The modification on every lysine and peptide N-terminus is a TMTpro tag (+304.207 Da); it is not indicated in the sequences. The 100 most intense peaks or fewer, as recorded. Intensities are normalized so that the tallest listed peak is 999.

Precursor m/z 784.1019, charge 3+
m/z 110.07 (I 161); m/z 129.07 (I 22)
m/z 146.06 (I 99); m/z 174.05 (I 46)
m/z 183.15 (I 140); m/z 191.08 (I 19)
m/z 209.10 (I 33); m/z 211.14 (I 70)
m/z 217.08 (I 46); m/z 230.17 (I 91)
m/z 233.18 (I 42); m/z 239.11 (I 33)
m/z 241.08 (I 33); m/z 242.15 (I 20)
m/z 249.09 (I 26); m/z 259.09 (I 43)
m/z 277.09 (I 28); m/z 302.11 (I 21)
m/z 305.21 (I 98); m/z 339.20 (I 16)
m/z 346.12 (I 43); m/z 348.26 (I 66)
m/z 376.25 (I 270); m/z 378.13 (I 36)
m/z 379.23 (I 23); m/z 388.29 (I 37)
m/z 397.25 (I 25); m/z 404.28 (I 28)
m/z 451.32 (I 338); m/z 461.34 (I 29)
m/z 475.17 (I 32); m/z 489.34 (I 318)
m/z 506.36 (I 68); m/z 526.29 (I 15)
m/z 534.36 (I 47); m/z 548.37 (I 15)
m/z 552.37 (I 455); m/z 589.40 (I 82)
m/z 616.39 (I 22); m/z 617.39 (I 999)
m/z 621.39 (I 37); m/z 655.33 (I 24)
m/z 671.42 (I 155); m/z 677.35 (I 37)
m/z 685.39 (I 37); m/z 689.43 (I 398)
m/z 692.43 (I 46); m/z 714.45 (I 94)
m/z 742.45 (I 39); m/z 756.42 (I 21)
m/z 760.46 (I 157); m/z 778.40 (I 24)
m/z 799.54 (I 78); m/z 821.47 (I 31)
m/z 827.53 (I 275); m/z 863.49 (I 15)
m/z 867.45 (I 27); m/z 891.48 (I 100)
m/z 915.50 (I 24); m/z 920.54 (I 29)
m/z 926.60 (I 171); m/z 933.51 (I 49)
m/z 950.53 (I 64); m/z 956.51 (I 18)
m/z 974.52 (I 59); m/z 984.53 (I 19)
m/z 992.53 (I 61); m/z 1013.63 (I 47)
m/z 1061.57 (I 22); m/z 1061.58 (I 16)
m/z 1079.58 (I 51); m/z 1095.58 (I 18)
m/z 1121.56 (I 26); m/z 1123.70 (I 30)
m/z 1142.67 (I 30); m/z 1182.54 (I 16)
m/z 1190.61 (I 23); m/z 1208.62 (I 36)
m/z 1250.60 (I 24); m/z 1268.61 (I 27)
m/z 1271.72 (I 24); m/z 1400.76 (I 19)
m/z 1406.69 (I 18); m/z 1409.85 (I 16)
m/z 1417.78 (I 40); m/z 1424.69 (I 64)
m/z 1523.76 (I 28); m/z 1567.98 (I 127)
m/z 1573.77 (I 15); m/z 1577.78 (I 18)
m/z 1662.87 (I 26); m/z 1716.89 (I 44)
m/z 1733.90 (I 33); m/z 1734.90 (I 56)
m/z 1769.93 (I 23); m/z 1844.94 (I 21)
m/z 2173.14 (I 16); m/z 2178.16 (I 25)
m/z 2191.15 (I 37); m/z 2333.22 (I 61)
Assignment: ALQPIVSEEEW[Trp->Kynurenin]AHTK
Confidence in the match: strong
PTMs: oxidation to kynurenine on W11
Precursor mass error: +0.6 ppm
Backbone bonds with an ion: 14 of 14
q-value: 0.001
Protein match: Carnitine O-acetyltransferase (Crat, P47934)
Residues: 53-67
Protein's organism: Mus musculus
Order not shown by the fragments: none
Interpreted peaks:
  110.07 Imm-H
  183.15 internal PI-CO
  209.10 internal AH
  211.14 internal PI
  217.08 internal SE
  239.11 internal HT
  241.08 internal EE-H2O
  242.15 internal LQ
  259.09 internal EE
  305.21 cleaved tag
  339.20 internal LQP
  346.12 internal SEE
  348.26 a1
  376.25 b1
  397.25 internal PIVS
  451.32 y1
  461.34 a2
  475.17 internal SEEE
  489.34 b2
  526.29 internal PIVSE
  534.36 y2-H2O
  552.37 y2
  589.40 a3
  617.39 b3
  655.33 internal PIVSEE
  671.42 y3-H2O
  689.43 y3
  714.45 b4
  742.45 y4-H2O
  760.46 y4
  799.54 a5
  827.53 b5
  867.45 y12^2
  926.60 b6
  933.51 y5-NH3
  950.53 y5
  1013.63 b7
  1061.57 y6-H2O
  1079.58 y6
  1142.67 b8
  1190.61 y7-H2O
  1208.62 y7
  1271.72 b9
  1400.76 b10
  1406.69 y9-H2O
  1424.69 y9
  1523.76 y10
  1733.90 y12
  1734.90 y12 isotope
  1844.94 y13-NH3

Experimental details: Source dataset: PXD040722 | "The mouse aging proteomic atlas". Organism(s): Mus musculus. The digesting enzyme was trypsin. Instrument = Orbitrap Fusion Lumos.